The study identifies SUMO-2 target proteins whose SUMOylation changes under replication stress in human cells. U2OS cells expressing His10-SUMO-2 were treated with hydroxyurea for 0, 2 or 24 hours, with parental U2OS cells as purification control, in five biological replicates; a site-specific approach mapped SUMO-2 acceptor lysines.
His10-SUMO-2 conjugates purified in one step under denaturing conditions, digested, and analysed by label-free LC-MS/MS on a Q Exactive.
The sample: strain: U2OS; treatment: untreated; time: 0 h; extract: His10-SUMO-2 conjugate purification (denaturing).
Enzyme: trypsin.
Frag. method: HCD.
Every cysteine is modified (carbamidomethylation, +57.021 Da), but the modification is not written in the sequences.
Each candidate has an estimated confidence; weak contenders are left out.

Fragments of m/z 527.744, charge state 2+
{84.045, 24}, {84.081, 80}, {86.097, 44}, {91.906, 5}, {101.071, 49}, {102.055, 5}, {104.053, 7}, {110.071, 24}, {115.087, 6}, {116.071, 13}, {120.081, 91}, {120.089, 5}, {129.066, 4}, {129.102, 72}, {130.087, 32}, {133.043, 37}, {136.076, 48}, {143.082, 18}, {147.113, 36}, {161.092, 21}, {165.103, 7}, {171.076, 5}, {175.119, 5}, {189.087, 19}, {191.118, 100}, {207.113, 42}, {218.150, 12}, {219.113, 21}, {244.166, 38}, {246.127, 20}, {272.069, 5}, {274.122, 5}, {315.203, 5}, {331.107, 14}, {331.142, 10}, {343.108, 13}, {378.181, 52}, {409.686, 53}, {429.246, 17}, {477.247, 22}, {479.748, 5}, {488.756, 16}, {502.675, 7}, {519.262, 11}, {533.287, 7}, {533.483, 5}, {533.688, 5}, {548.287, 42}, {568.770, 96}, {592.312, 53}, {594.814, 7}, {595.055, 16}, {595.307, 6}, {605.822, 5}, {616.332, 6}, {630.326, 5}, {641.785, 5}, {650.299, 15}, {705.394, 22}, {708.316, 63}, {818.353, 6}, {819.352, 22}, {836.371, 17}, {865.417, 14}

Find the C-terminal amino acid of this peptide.
Lysine, i.e. K.

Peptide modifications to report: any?
Negative.

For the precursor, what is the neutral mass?
In daltons, 1053.473, from (m/z − 1.00728) × 2.

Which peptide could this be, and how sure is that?
AFQCAVCAK
P(correct): 0.99

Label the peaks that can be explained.
a2 = 191.118; imm(F) = 120.081; imm(K-NH3) = 84.081; y1-H2O = 129.102; y6 = 708.316; y3 = 378.181; imm(Q) = 101.071; y5 = 548.287; imm(C(cam)) = 133.043; y1 = 147.113; y1-NH3 = 130.087; imm(Q-NH3) = 84.045; y4 = 477.247; y7-NH3 = 819.352; b2 = 219.113; y7 = 836.371; y2 = 218.150; int CAV = 331.142

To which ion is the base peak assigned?
The annotation at m/z 191.118 is a2, which stands for the first 2 residues (AF), charge 1+, minus CO.

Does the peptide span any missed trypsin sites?
Missed cleavages: none.